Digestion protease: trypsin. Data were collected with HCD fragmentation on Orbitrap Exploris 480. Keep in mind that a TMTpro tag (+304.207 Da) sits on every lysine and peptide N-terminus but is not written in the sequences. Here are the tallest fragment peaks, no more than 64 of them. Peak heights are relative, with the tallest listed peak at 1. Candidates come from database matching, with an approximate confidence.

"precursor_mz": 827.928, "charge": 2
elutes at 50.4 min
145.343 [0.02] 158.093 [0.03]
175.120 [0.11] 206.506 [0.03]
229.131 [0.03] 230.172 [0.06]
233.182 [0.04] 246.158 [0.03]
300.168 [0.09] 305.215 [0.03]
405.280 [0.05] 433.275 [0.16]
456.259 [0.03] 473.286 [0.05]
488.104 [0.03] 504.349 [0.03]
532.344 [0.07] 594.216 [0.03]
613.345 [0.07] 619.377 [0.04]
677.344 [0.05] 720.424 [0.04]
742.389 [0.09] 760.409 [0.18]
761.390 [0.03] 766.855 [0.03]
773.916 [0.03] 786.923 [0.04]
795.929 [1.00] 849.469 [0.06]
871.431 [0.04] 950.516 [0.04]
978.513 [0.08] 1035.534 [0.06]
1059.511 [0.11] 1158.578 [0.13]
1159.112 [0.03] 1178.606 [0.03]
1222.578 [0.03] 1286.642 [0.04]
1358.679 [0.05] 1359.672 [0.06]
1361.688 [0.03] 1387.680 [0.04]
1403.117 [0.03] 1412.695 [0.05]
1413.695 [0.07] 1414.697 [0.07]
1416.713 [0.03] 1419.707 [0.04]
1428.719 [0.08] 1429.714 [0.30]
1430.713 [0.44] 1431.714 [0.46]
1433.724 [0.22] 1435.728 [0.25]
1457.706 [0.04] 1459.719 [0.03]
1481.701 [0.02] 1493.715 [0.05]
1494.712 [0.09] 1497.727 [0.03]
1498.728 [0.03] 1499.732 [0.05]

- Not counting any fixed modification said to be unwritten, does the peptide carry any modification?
  Yes, the peptide is modified: oxidation on M8.

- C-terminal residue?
  R (arginine).

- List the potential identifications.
  1. QVSTEEGM(ox)NLAR, 99%

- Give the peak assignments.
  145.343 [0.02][?] 158.093 [0.03][y(1)-NH3]
175.120 [0.11][y(1)] 206.506 [0.03][?]
229.131 [0.03][y(2)-NH3] 230.172 [0.06][?]
233.182 [0.04][?] 246.158 [0.03][y(2)]
300.168 [0.09][?] 305.215 [0.03][intact tag]
405.280 [0.05][a(1)] 433.275 [0.16][b(1)]
456.259 [0.03][y(4)-NH3] 473.286 [0.05][y(4)]
488.104 [0.03][?] 504.349 [0.03][a(2)]
532.344 [0.07][b(2)] 594.216 [0.03][?]
613.345 [0.07][y(6)-CH4SO] 619.377 [0.04][b(3)]
677.344 [0.05][y(6)] 720.424 [0.04][b(4)]
742.389 [0.09][y(7)-CH4SO] 760.409 [0.18][?]
761.390 [0.03][?] 766.855 [0.03][?]
773.916 [0.03][?] 786.923 [0.04][?]
795.929 [1.00][precursor-CH4SO++] 849.469 [0.06][b(5)]
871.431 [0.04][y(8)-CH4SO] 950.516 [0.04][a(6)]
978.513 [0.08][b(6)] 1035.534 [0.06][b(7)]
1059.511 [0.11][y(10)-CH4SO] 1158.578 [0.13][y(11)-CH4SO]
1159.112 [0.03][?] 1178.606 [0.03][?]
1222.578 [0.03][y(11)] 1286.642 [0.04][?]
1358.679 [0.05][?] 1359.672 [0.06][?]
1361.688 [0.03][?] 1387.680 [0.04][?]
1403.117 [0.03][?] 1412.695 [0.05][?]
1413.695 [0.07][?] 1414.697 [0.07][?]
1416.713 [0.03][?] 1419.707 [0.04][?]
1428.719 [0.08][?] 1429.714 [0.30][?]
1430.713 [0.44][?] 1431.714 [0.46][?]
1433.724 [0.22][?] 1435.728 [0.25][?]
1457.706 [0.04][?] 1459.719 [0.03][?]
1481.701 [0.02][?] 1493.715 [0.05][?]
1494.712 [0.09][?] 1497.727 [0.03][?]
1498.728 [0.03][?] 1499.732 [0.05][?]

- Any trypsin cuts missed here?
  No, none.